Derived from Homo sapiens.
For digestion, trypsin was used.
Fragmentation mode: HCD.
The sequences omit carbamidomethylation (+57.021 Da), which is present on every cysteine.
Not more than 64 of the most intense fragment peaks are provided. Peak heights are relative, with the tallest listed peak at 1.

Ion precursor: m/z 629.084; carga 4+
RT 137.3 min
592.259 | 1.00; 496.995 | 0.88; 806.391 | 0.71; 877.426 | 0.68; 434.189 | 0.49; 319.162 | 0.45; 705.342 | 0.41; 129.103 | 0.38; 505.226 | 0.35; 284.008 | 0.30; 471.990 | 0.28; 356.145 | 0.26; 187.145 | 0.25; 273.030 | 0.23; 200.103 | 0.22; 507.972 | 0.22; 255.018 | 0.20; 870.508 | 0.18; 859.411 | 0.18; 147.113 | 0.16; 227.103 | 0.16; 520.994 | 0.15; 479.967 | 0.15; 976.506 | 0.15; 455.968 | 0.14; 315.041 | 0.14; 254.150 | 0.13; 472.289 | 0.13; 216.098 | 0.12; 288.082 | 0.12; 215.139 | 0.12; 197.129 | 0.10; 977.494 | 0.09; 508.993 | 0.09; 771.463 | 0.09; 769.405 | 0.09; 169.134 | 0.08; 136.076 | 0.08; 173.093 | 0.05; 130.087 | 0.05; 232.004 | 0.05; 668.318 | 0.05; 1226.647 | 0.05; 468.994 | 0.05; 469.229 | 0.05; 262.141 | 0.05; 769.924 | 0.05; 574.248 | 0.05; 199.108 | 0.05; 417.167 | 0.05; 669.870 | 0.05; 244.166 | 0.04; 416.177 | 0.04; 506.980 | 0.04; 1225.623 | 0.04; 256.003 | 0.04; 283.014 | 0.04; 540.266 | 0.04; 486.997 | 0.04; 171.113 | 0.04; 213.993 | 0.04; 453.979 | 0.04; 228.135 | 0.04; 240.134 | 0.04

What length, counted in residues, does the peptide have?
The peptide has 24 residues.

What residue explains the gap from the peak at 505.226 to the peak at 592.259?
Spacing 87.033 -> serine (S), residue mass 87.032.

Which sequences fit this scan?
* KQSKPVTTPEEIAQVATISAN(deam)GDK (prob. 99%)

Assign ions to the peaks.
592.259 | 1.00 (y6); 496.995 | 0.88 (unknown); 806.391 | 0.71 (y8); 877.426 | 0.68 (y9); 434.189 | 0.49 (y4); 319.162 | 0.45 (y3); 705.342 | 0.41 (y7); 129.103 | 0.38 (y1-H2O); 505.226 | 0.35 (y5); 284.008 | 0.30 (unknown); 471.990 | 0.28 (unknown); 356.145 | 0.26 (int. PEE); 187.145 | 0.25 (int. TI-CO); 273.030 | 0.23 (unknown); 200.103 | 0.22 (int. AQ); 507.972 | 0.22 (unknown); 255.018 | 0.20 (unknown); 870.508 | 0.18 (b8); 859.411 | 0.18 (y9-H2O); 147.113 | 0.16 (y1); 227.103 | 0.16 (int. PE); 520.994 | 0.15 (unknown); 479.967 | 0.15 (unknown); 976.506 | 0.15 (unknown); 455.968 | 0.14 (unknown); 315.041 | 0.14 (unknown); 254.150 | 0.13 (unknown); 472.289 | 0.13 (b4); 216.098 | 0.12 (int. QS); 288.082 | 0.12 (int. N(deam)GD); 215.139 | 0.12 (int. TI); 197.129 | 0.10 (int. PV); 977.494 | 0.09 (unknown); 508.993 | 0.09 (unknown); 771.463 | 0.09 (unknown); 769.405 | 0.09 (unknown); 169.134 | 0.08 (int. PV-CO); 136.076 | 0.08 (unknown); 173.093 | 0.05 (int. AT); 130.087 | 0.05 (y1-NH3); 232.004 | 0.05 (unknown); 668.318 | 0.05 (unknown); 1226.647 | 0.05 (unknown); 468.994 | 0.05 (unknown); 469.229 | 0.05 (int. PEEI); 262.141 | 0.05 (y2); 769.924 | 0.05 (unknown); 574.248 | 0.05 (y6-H2O); 199.108 | 0.05 (int. TP); 417.167 | 0.05 (unknown); 669.870 | 0.05 (b12++); 244.166 | 0.04 (unknown); 416.177 | 0.04 (y4-H2O); 506.980 | 0.04 (unknown); 1225.623 | 0.04 (unknown); 256.003 | 0.04 (unknown); 283.014 | 0.04 (unknown); 540.266 | 0.04 (int. PEEIA); 486.997 | 0.04 (unknown); 171.113 | 0.04 (int. VA); 213.993 | 0.04 (unknown); 453.979 | 0.04 (unknown); 228.135 | 0.04 (b4-NH3++); 240.134 | 0.04 (b2-NH3)

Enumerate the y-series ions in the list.
y1, y2, y3, y4, y5, y6, y7, y8 and y9.

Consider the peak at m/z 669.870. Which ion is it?
The ion b12++ accounts for m/z 669.870: the first 12 residues (KQSKPVTTPEEI), charge 2+.

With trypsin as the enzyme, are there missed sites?
Yes, 1; the enzyme did not cut after K1.